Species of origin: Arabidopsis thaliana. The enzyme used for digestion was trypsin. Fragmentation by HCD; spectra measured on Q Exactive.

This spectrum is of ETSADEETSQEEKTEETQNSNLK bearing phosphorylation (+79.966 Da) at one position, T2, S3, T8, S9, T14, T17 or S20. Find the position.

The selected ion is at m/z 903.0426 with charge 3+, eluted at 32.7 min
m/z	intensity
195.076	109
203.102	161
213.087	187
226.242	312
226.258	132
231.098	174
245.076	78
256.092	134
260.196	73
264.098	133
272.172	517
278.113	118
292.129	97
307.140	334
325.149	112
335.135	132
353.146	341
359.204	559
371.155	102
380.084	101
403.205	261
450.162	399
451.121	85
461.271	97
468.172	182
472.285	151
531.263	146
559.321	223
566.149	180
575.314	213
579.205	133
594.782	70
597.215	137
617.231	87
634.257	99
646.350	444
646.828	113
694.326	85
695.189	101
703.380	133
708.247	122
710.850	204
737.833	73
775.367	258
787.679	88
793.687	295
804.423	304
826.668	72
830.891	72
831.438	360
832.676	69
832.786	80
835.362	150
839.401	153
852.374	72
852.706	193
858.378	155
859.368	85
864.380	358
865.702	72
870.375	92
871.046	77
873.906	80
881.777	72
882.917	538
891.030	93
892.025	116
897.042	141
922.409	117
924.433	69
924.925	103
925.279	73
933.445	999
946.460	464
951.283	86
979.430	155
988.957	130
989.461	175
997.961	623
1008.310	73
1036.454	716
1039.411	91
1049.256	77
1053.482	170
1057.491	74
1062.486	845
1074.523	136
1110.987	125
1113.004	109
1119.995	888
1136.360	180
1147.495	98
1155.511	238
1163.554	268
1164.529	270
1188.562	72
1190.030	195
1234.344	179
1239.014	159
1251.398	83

ETS[+79.9663]ADEETSQEEKTEETQNSNLK, with S3 as the site. Ion evidence (b_2 at 231.098 and y_21^2 at 1239.014) fits S3, not T2. Checked against y_17^2 at 997.961, y_19^2 at 1119.995 and y_20^2 at 1155.511: S3 fits, no fit for T8. y_15^2 at 882.917, y_17^2 at 997.961 and y_19^2 at 1119.995 can be explained by S3 but not by S9.

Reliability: strong, 95%
Peaks accounted for: a_2 = 203.102, b_2-18 = 213.087, b_2 = 231.098, DE internal = 245.076, y_2 = 260.196, b_4-98 = 371.155, b_3-18 = 380.084, b_4-18 = 451.121, y_4 = 461.271, b_5-18 = 566.149, y_5 = 575.314, b_6-18 = 695.189, y_6 = 703.380, y_12^2 = 710.850, y_13^2 = 775.367, y_7 = 804.423, y_14-17^2 = 830.891, y_14^2 = 839.401, parent-98^3 = 870.375, y_15-18^2 = 873.906, y_15^2 = 882.917, parent-18^3 = 897.042, y_16-18^2 = 924.433, y_16-17^2 = 924.925, b_8-18 = 925.279, y_17-18^2 = 988.957, y_17-18^2 isotope = 989.461, y_17^2 = 997.961, y_18-18^2 = 1053.482, y_19-18^2 = 1110.987, y_19^2 = 1119.995, y_20^2 = 1155.511, y_10 = 1163.554, y_21-98^2 = 1190.030, y_21^2 = 1239.014